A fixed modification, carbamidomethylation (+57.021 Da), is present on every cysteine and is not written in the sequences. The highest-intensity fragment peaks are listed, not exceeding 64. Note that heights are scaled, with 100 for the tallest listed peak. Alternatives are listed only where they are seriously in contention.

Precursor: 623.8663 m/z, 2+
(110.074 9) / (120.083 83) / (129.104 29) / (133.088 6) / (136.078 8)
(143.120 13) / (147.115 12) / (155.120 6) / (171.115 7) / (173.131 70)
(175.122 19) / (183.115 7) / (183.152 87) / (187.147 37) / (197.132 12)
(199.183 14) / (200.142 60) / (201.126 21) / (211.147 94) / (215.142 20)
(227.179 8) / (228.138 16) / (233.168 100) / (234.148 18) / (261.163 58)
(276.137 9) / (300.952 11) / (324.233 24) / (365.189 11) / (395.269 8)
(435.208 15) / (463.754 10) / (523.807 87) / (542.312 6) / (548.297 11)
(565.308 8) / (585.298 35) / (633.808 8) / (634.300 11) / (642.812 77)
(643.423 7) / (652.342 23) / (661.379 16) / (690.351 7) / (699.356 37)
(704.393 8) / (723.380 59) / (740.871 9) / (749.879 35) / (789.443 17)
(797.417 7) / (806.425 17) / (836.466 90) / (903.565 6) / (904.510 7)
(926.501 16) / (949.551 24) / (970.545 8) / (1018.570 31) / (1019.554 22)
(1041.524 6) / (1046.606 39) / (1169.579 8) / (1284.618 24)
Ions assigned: y1-H2O at 129.104; y1 at 147.115; a2 at 173.131; b2-H2O at 183.115; b2 at 201.126; y2 at 234.148; int IPL at 324.233; y3 at 365.189; int PLIA at 395.269; y10(2+) at 523.807; y5 at 565.308; y6 at 652.342; y7 at 723.380; y8 at 836.466; y9 at 949.551; y10 at 1046.606
Best match: SIPLIASSIMSK (99%)
Mods: none | Calculated mass: 1245.7003 Da | Mass error: +14.3 ppm | Bonds covered: 9 of 11 | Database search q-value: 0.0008 | Specificity: one end was not made by the enzyme | Order taken from the database: S1-I2, S8-I9

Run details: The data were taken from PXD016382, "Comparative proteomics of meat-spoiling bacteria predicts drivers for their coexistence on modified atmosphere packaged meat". Sample details: material: bacterial cells; medium: meat simulation medium; time: exponential growth phase. The proteins were cleaved with trypsin. Note that the data were acquired on Q Exactive HF-X with HCD fragmentation.